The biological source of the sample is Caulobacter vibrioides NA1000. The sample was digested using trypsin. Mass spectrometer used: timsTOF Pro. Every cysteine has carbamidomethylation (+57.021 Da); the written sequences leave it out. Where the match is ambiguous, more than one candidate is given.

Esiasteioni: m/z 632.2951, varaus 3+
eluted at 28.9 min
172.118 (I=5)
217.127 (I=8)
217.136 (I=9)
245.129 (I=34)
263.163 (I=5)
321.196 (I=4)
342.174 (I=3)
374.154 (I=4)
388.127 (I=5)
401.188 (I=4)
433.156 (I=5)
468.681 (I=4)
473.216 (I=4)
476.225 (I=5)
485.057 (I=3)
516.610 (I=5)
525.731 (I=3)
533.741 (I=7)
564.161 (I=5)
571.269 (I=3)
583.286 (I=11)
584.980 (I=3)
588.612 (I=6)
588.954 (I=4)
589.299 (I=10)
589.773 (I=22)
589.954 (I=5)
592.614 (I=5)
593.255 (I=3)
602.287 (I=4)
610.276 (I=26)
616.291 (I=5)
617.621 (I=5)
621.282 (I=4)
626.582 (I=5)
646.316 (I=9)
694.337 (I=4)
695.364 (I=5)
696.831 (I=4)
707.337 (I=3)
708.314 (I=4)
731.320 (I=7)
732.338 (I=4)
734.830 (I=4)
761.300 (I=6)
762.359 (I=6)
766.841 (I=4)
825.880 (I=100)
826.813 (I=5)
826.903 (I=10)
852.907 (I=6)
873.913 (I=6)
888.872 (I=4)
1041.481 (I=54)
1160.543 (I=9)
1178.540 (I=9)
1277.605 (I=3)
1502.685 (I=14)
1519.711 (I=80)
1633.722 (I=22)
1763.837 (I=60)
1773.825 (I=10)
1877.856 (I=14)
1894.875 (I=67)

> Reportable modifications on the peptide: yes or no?
No modification to report.

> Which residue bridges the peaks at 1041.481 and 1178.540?
The spacing comes out at 137.059. That corresponds to histidine (H), residue mass 137.059.

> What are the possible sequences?
MLMNNLHPDVAERPEE
Estimated probability: 0.99
Not ruled out: none close

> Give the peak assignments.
{"y3": 374.154, "y9": 1041.481, "y10": 1178.540, "y10²⁺": 589.773, "y11²⁺": 646.316, "y13": 1519.711, "y14²⁺": 825.880, "y15": 1763.837, "y15³⁺": 588.612, "b2": 245.129, "b8²⁺": 476.225, "b9²⁺": 533.741, "y10-H2O": 1160.543, "y12-H2O²⁺": 694.337, "y13-NH3": 1502.685, "y14-NH3": 1633.722, "y15-NH3²⁺": 873.913, "b11-NH3²⁺": 610.276, "a2": 217.136, "precursor": 1894.875, "int NNL": 342.174, "int LMNN": 473.216}